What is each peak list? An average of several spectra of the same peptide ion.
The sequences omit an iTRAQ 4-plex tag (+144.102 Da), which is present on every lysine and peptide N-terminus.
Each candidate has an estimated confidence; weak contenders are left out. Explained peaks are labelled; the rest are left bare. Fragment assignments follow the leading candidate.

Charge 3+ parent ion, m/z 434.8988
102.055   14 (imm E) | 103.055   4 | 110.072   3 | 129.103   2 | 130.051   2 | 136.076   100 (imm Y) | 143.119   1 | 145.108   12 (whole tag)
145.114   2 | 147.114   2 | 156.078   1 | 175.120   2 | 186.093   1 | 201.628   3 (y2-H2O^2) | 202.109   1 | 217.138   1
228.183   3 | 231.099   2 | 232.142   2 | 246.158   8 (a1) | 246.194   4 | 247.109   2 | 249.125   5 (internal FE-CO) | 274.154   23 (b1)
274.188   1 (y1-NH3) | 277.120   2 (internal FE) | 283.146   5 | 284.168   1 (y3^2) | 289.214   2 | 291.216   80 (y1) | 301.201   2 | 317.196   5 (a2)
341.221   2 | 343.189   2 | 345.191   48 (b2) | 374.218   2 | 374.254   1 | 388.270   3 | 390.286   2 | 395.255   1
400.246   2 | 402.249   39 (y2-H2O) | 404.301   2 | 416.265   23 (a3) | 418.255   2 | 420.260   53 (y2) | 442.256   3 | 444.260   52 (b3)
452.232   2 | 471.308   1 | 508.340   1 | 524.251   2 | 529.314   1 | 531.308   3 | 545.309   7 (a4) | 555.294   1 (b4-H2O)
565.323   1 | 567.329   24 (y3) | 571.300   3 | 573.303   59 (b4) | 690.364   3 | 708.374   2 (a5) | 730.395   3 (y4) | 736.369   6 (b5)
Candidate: EAVEYFEK [almost certain]
Mods: only the fixed ones
Formula: C55[13C]6H91N11[15N]2O18
Intensity explained: 87%
Bond coverage: 7 of 7
Order taken from the database: none

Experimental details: Sample from Plasmodium falciparum. Fragmentation: HCD.